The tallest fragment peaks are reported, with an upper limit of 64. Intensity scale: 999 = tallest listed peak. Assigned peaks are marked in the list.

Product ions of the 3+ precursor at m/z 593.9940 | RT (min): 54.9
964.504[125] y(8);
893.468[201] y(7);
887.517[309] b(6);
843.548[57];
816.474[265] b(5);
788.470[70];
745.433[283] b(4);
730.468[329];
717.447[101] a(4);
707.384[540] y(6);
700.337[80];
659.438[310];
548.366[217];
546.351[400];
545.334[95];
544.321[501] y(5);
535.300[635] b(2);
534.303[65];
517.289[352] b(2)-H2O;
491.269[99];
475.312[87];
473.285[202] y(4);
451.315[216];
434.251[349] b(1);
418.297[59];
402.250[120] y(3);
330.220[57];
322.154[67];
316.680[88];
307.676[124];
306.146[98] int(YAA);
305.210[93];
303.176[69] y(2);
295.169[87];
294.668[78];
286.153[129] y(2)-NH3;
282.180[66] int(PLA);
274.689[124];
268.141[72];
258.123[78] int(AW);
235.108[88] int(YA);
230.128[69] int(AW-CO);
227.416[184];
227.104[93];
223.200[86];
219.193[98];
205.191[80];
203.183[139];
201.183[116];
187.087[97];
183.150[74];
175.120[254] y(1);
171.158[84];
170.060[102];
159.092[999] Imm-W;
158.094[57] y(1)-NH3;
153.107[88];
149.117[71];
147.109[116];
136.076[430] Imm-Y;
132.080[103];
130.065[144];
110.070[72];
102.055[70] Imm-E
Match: [iTRAQ8plex]-ETPLAAWYAAVQR (firm, 99%)
Mods: an iTRAQ 8-plex tag on the N-terminus | Elemental formula: C75[13C]7H126N21[15N]O22 | Precursor mass error: -1.2 ppm | Backbone bonds with an ion: 11 of 12 | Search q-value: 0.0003 | Precursor neutral mass: 1778.960 Da

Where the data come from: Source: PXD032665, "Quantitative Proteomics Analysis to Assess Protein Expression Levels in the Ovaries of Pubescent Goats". Sample species: Capra hircus. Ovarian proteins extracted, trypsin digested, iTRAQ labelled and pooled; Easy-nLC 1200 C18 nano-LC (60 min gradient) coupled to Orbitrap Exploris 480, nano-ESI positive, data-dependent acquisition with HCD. Experimental condition: strain: Anhui white goat; material: ovary; itraq mix: prepubertal and pubertal ovaries. Proteins were cut into peptides with trypsin.